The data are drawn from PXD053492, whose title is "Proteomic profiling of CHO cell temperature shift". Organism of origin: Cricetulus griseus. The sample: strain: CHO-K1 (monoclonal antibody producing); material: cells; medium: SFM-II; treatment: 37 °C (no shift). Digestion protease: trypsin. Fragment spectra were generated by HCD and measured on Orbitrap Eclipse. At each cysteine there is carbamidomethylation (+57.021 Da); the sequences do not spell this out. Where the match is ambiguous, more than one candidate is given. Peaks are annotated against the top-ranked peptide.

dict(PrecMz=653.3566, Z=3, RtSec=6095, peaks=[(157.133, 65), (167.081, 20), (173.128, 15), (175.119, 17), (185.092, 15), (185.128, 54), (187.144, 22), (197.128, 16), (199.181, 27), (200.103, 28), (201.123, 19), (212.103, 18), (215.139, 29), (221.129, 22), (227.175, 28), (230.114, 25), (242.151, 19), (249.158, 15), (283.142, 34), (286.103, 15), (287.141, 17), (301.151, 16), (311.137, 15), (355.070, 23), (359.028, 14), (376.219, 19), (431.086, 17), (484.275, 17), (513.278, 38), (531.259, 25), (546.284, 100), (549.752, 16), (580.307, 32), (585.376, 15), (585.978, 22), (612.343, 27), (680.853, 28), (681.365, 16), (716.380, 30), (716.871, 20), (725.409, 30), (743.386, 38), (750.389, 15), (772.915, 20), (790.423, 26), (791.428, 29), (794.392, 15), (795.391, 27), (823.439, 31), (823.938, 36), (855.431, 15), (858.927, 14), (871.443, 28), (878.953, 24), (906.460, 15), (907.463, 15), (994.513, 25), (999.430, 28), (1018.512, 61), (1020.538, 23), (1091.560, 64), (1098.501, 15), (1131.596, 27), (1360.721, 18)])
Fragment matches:
mz,ion
376.219,y3
513.278,y4
612.343,y5
743.386,y6
871.443,y7
1018.512,y8
1131.596,y9
680.853,y11(2+)
716.380,y12(2+)
772.915,y13(2+)
823.439,y14(2+)
185.128,b2
878.953,y15-NH3(2+)
157.133,a2
301.151,internal AQT
823.938,y14(2+) 13C
Candidate: LAQTLATQLFQMVHTQK
Confidence: near certain
Other contenders: none
Precursor error: +1.3 ppm
Source protein: Arfaptin-1 isoform X1 (Arfip1, A0A9J7F6V8)
Precursor neutral mass: 1957.048 Da